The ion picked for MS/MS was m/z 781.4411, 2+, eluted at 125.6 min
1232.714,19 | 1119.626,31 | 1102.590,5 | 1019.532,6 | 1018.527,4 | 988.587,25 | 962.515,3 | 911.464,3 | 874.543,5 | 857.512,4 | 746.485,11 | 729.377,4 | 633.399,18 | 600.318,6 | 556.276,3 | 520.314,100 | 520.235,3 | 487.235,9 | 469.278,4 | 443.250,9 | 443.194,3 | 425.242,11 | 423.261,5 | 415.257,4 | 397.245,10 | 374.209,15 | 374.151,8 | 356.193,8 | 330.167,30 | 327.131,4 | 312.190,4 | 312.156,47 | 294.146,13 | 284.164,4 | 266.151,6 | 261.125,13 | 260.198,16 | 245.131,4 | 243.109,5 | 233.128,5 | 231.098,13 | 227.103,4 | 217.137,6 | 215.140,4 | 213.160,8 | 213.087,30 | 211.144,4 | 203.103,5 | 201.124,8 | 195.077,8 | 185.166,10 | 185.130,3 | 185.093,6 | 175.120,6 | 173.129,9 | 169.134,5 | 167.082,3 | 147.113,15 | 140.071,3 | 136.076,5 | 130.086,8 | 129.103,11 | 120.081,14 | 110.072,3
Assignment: ETVIMNQILPYIK
Confidence: 99%
Mods: none
Monoisotopic mass: 1560.8586 Da
Mass error: +5.8 ppm
Explained intensity: 81%
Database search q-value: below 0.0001
Species: Mus musculus
Peak identities: y4 at 520.314, b3-H2O at 312.156, y9 at 1119.626, b3 at 330.167, b2-H2O at 213.087, y8 at 988.587, y10 at 1232.714, y5 at 633.399, y2 at 260.198, y1 at 147.113, internal-LPY at 374.209, b2 at 231.098, internal-PY at 261.125, y1-H2O at 129.103, b4-H2O at 425.242, y6 at 746.485, internal-VI-CO at 185.166, internal-TV-CO at 173.129, internal-IMNQ at 487.235, b4 at 443.250, y1-NH3 at 130.086, internal-VI at 213.160, internal-MNQ at 374.151, internal-TV at 201.124, internal-NQI at 356.193, internal-IM-CO at 217.137, Y immonium at 136.076, internal-PY-CO at 233.128, internal-NQ at 243.109, a2 at 203.103, y3 at 423.261, y7 at 874.543, y9-NH3 at 1102.590, y7-NH3 at 857.512, a4 at 415.257, internal-LP at 211.144, internal-NQIL at 469.278, internal-IM at 245.131, b5-H2O at 556.276, b8-H2O at 911.464

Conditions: In terms of species, the sample is from Mus musculus. The digesting enzyme was trypsin. MS2 spectra: HCD, acquired on Q Exactive Plus.